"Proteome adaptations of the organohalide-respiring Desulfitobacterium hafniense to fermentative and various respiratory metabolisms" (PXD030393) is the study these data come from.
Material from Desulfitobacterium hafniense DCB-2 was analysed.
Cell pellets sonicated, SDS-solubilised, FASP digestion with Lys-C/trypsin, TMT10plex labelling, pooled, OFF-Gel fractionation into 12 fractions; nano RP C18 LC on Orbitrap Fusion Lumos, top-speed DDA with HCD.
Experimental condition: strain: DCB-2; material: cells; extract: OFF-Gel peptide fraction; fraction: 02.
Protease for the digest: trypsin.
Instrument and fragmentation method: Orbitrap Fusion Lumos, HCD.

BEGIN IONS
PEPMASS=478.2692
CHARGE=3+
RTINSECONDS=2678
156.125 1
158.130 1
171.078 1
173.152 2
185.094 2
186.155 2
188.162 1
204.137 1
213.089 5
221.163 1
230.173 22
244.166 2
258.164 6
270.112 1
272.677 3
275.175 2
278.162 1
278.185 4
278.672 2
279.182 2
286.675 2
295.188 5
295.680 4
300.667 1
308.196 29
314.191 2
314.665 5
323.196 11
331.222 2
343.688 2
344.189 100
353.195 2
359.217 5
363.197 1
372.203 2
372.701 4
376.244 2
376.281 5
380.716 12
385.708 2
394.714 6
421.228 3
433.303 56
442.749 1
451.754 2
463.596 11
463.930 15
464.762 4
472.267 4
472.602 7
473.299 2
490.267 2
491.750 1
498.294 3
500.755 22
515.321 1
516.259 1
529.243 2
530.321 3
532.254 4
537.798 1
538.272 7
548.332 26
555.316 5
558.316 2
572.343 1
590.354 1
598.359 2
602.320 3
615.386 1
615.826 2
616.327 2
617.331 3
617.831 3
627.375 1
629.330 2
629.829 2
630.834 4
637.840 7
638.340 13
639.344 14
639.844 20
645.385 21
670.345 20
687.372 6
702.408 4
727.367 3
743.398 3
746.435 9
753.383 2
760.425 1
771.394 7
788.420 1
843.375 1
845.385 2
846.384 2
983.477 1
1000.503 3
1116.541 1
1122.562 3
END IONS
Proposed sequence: (tmt)-ERGDTPDGK(tmt)
How sure: very strong
Calculated mass: 1431.7724 Da
Matched intensity: 60%
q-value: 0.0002
Protein: Formate--tetrahydrofolate ligase (fhs, B8FUX6)
Fragment ions: 185.094: internal-PD-CO; 213.089: internal-PD; 230.173: tag ion; 258.164: b2(2+); 270.112: internal-PDG; 278.162: b3-NH3(2+); 286.675: b3(2+); 314.191: y4-H2O(2+); 323.196: y4(2+); 331.222: a1; 344.189: b4(2+); 359.217: b1; 376.281: y1; 385.708: b5-H2O(2+); 394.714: b5(2+); 433.303: y2; 472.267: precursor-H2O(3+); 472.602: precursor-H2O(3+) 13C; 491.750: b7-H2O(2+); 498.294: b2-NH3; 500.755: b7(2+); 515.321: b2; 530.321: y3-H2O; 537.798: y8(2+); 548.332: y3; 555.316: b3-NH3; 572.343: b3; 627.375: y4-H2O; 645.385: y4; 670.345: b4-NH3; 687.372: b4; 746.435: y5; 760.425: a5; 771.394: b5-NH3; 788.420: b5; 983.477: b7-NH3; 1000.503: b7